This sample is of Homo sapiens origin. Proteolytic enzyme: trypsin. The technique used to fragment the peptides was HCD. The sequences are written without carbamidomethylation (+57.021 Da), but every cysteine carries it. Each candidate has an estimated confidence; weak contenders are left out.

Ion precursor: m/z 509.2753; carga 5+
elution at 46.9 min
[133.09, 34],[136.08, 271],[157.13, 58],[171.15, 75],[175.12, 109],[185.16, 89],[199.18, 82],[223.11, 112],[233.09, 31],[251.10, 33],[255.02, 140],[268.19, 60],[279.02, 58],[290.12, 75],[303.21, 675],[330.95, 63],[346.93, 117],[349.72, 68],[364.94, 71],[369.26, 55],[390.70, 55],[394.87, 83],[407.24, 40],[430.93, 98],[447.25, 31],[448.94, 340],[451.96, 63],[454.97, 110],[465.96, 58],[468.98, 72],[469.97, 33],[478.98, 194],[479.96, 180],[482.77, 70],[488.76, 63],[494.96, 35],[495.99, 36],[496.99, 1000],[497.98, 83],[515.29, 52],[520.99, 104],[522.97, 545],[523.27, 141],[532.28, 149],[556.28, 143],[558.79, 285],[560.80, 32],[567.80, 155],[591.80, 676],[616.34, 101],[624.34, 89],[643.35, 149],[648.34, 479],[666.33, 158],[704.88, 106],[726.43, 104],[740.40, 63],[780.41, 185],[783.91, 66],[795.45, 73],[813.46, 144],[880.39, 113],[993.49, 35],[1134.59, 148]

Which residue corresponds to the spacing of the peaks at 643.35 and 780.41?
With a residue mass of 137.06, histidine (H) matches the gap of 137.06.

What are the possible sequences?
LVRPPYSYSALIAM(+15.99)AIHGAPDKR (prob. 99%)

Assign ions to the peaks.
591.80 = y11 2+, 303.21 = y2, 648.34 = y12 2+, 558.79 = b10-H2O 2+, 136.08 = immonium Y, 780.41 = y7, 567.80 = b10 2+, 532.28 = b9 2+, 643.35 = y6, 1134.59 = b10, 813.46 = b7, 556.28 = y10 2+, 523.27 = b9-H2O 2+, 223.11 = internal-YS-CO, 175.12 = y1, 704.88 = y13 2+, 726.43 = b6, 616.34 = y12-CH4SO 2+, 185.16 = a2, 624.34 = b11 2+, 394.87 = y11 3+, 290.12 = internal-AM(+15.99)A, 795.45 = b7-H2O, 482.77 = y9 2+, 783.91 = y15 2+, 488.76 = b8 2+, 740.40 = y14 2+, 369.26 = b3, 390.70 = y7 2+, 515.29 = y4, 407.24 = b7 2+, 251.10 = internal-YS, 447.25 = y8 2+, 233.09 = internal-YS-H2O